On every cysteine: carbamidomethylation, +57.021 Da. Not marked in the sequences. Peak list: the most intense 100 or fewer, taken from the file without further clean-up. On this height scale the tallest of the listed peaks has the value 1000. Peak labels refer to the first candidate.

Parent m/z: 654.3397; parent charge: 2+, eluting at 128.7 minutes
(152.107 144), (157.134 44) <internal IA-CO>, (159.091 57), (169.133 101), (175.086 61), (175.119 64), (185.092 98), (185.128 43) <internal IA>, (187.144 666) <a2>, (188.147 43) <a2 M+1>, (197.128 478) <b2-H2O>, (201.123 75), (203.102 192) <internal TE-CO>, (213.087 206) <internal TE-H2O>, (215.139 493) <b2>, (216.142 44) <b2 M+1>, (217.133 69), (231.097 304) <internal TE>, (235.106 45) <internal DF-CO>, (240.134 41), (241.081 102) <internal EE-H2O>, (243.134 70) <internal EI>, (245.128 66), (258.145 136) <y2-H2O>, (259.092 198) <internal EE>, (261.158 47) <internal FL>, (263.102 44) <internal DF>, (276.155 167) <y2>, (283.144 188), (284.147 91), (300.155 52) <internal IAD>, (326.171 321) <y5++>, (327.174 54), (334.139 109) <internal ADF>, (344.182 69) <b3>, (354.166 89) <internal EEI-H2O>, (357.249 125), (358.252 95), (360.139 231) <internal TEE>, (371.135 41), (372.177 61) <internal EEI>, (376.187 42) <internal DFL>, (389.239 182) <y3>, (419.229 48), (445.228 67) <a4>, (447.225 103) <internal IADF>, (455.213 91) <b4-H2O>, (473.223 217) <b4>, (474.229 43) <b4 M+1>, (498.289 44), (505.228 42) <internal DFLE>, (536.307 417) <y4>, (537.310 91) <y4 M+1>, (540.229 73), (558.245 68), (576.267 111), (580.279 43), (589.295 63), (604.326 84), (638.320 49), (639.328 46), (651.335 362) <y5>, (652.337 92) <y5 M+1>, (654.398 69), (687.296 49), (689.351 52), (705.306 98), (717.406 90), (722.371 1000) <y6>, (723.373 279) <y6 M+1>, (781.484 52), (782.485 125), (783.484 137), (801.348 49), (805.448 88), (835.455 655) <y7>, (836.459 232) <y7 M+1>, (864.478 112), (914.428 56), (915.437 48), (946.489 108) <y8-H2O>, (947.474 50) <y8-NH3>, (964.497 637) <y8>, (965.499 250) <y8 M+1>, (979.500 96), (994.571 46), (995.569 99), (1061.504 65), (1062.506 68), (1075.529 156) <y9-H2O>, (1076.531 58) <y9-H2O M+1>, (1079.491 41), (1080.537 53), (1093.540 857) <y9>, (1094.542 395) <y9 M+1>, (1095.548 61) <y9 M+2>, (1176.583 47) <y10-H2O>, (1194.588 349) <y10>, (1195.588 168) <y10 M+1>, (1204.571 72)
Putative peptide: LTEEIADFLEK (99%)
Mods: none
Explained intensity: 76%
From protein: GTP cyclohydrolase 1 (folE, O66603)
Residues: 118-128
Organism: Aquifex aeolicus
Measured neutral mass: 1306.665 Da

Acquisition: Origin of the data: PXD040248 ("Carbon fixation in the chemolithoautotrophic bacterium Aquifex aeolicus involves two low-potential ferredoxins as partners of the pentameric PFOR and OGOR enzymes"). The origin of the sample is Aquifex aeolicus. Conditions of this sample: strain: VF5; material: cells; medium: SME mineral medium with thiosulfate under H2/CO2; time: late exponential phase; extract: total protein extract (5% SDS), S-Trap digestion. Digestion: trypsin. Peptides were fragmented with HCD and the spectra were recorded on Q Exactive.